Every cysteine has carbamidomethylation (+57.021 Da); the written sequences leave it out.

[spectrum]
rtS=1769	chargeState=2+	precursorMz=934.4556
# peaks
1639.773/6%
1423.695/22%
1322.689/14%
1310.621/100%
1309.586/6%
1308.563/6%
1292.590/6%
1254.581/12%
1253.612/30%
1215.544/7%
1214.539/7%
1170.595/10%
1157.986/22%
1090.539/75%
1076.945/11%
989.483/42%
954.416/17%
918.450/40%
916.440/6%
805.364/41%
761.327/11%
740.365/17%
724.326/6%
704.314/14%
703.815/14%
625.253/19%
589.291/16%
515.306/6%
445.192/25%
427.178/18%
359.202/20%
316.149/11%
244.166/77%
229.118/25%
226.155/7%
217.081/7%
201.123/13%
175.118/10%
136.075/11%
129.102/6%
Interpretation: VESEIGYTALSETESPR
Conf.: highly likely, 90%
PTMs: none
Elemental formula: C79H126N20O32
Calculated mass: 1866.8847 Da
Protein match: Sulfotransferase 2A1 (SULT2A1, Q06520)
Taxon: Homo sapiens
Observed mass: 1866.897 Da
Fragment ions:
- 175.118: y1
- 359.202: y3
- 589.291: y5
- 805.364: y7
- 918.450: y8
- 989.483: y9
- 1090.539: y10
- 1310.621: y12
- 1423.695: y13
- 1639.773: y15
- 229.118: b2
- 316.149: b3
- 445.192: b4
- 427.178: b4-H2O
- 201.123: a2
- 217.081: int(ES)
- 136.075: Y immonium

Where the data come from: The sample comes from Homo sapiens. Conditions of this sample: run type: fraction series; strain: Hep3B; material: cells; health: hepatocellular carcinoma; method: Q Exactive, data-dependent LC-MS/MS; fraction: fraction 20. Fragmentation used: HCD.